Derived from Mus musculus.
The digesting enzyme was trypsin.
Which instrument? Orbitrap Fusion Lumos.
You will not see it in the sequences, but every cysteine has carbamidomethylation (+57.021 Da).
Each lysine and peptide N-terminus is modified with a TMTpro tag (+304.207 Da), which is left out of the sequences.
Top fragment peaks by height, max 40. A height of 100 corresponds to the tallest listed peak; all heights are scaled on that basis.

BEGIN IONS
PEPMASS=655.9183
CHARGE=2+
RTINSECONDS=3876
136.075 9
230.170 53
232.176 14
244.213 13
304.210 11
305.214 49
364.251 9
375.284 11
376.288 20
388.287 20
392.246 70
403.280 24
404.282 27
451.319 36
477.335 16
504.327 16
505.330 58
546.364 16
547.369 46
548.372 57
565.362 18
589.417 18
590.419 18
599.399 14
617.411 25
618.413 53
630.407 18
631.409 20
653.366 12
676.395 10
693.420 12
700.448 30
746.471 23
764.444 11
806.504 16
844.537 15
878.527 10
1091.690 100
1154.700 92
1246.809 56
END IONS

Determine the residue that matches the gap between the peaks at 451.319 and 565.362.
The step is 114.043; asparagine (N) has residue mass 114.043 and matches it.

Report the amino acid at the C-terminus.
Lysine (K).

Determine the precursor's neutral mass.
Result 1309.822 Da; calc: (m/z − 1.00728) × 2.

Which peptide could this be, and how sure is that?
SIGALNK - 90%

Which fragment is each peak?
mz,ion
305.214,tag ion
364.251,a1
392.246,b1
451.319,y1
477.335,a2
505.330,b2
565.362,y2
746.471,b5
806.504,y5

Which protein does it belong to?
Small conductance calcium-activated potassium channel protein 2 (Kcnn2, P58390), residues 547 to 553 (other genes whose proteins hold it: 2).